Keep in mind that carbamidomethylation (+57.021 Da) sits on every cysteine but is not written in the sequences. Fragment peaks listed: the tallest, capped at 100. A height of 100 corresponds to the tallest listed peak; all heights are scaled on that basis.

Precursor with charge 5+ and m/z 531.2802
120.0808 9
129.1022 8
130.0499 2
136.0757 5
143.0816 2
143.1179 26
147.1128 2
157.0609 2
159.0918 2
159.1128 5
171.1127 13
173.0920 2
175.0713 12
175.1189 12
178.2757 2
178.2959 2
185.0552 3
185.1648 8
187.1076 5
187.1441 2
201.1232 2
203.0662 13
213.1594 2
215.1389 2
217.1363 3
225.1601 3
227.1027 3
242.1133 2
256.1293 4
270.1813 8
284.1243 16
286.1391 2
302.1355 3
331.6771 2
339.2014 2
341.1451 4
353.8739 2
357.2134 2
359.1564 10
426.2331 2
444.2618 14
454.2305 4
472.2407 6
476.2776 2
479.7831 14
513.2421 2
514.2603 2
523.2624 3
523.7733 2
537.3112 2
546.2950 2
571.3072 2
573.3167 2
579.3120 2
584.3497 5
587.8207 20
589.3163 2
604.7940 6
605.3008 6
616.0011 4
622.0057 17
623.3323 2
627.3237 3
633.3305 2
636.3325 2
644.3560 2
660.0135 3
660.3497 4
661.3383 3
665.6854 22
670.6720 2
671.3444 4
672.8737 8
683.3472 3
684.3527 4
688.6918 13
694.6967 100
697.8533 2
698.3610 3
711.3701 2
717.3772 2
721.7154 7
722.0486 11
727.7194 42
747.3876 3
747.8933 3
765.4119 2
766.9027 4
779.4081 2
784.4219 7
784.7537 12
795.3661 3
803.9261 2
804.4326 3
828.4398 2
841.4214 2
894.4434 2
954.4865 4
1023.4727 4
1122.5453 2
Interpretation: DSVGLVSMFR(+28.03)GMGLDTAFRPPSKR
Reliability: 0.85
Modifications: dimethylation on R10 | Chemical formula: C116H190N34O33S2 | Precursor error: -1.1 ppm | Share of listed intensity explained: 70% | Cleavages seen: 16 of 23 | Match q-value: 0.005 | Source protein: Piwi-like protein 2 (Piwil2, Q8CDG1) | Neutral mass: 2651.365 Da
Annotation: {"imm. F": 120.0808, "internal-GL-CO": 143.1179, "internal-SV-CO": 159.1128, "internal-GL": 171.1127, "internal-TA": 173.0920, "a2": 175.0713, "y1": 175.1189, "b2-H2O": 185.0552, "internal-LV-CO": 185.1648, "internal-SV": 187.1076, "b2": 203.0662, "internal-LV": 213.1594, "internal-VGL": 270.1813, "b3-H2O": 284.1243, "internal-GLD": 286.1391, "b3": 302.1355, "b4-H2O": 341.1451, "y9^3": 353.8739, "internal-SVGL": 357.2134, "b4": 359.1564, "y7^2": 444.2618, "b5-H2O": 454.2305, "b5": 472.2407, "y8^2": 479.7831, "b6": 571.3072, "y10-NH3^2": 579.3120, "y5": 584.3497, "y10^2": 587.8207, "y16^3": 622.0057, "y11^2": 644.3560, "y17^3": 665.6854, "y12^2": 672.8737, "y18^3": 694.6967, "y19^3": 727.7194, "y20^3": 765.4119, "y14^2": 766.9027, "y21^3": 784.4219, "y21^3 13C": 784.7537}

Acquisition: Origin (species): Mus musculus. Conditions of this sample: material: chromatoid body from testis; genotype: control (Smg6 floxed, Ngn3-Cre negative); extract: DDX4 immunoprecipitation (chromatoid body isolation). The protease here was trypsin. Fragmentation by HCD; spectra measured on LTQ Orbitrap Elite.